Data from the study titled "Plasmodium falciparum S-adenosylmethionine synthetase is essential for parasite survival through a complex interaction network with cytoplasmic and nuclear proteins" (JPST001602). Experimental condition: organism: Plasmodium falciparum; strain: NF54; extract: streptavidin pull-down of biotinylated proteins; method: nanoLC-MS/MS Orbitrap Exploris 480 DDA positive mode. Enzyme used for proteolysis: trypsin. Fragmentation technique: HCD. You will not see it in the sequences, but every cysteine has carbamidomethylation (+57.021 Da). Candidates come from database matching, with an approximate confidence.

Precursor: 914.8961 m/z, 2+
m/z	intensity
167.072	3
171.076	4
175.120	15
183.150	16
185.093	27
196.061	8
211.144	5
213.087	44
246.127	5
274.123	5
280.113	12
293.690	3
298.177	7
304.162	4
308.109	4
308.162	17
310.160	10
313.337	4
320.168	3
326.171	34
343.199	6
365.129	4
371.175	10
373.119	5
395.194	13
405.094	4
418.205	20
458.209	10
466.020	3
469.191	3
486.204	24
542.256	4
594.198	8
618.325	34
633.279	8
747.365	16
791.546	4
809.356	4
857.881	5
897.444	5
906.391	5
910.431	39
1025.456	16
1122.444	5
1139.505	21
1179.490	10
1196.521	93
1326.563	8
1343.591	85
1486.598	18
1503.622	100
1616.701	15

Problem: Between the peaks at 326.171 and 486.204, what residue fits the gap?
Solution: The gap is 160.033, which matches cysteine (C) with carbamidomethylation, residue mass 160.031.

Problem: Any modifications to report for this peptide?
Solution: No.

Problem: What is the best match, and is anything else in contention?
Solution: DPICFGNDYESINER (secure)

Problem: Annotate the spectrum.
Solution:
175.120,y1
183.150,int. PI-CO
185.093,a2
211.144,int. PI
213.087,b2
246.127,int. IC-CO
274.123,int. IC
280.113,int. CF-CO
298.177,a3
304.162,y2
308.109,int. CF
308.162,b3-H2O
326.171,b3
365.129,int. CFG
371.175,int. PIC
418.205,y3
458.209,a4
486.204,b4
618.325,y5
633.279,b5
747.365,y6
906.391,parent-NH3++
910.431,y7
1025.456,y8
1139.505,y9
1179.490,y10-NH3
1196.521,y10
1326.563,y11-NH3
1343.591,y11
1486.598,y12-NH3
1503.622,y12
1616.701,y13

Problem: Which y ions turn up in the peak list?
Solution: y1, y2, y3, y5, y6, y7, y8, y9, y10, y11, y12 and y13.